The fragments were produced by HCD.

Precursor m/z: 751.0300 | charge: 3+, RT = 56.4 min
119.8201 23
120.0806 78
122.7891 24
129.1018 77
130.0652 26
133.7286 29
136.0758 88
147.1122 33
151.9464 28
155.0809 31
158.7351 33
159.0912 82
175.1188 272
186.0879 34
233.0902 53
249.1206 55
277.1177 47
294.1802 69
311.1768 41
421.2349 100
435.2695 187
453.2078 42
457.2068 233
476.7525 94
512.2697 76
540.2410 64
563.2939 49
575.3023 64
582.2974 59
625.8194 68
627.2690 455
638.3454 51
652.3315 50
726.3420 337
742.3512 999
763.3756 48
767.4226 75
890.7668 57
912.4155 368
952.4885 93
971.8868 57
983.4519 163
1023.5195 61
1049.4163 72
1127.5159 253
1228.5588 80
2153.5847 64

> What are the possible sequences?
RPGVQTQGQATGSAWVSSYDR (firm)

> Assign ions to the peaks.
175.1188 is y1+; 453.2078 is y3+; 540.2410 is y4+; 627.2690 is y5+; 726.3420 is y6+; 912.4155 is y7+; 983.4519 is y8+; 1127.5159 is y10+; 1228.5588 is y11+; 311.1768 is b3+; 767.4226 is b7+; 952.4885 is b9+; 476.7525 is b9++; 1023.5195 is b10+; 512.2697 is b10++; 763.3756 is b15++; 582.2974 is b12-H2O++; 625.8194 is b13-H2O++; 155.0809 is int(PG); 186.0879 is int(QG); 136.0758 is Y immonium; 159.0912 is W immonium

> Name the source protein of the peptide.
Cornulin (CRNN, Q9UBG3), residues 149 to 169.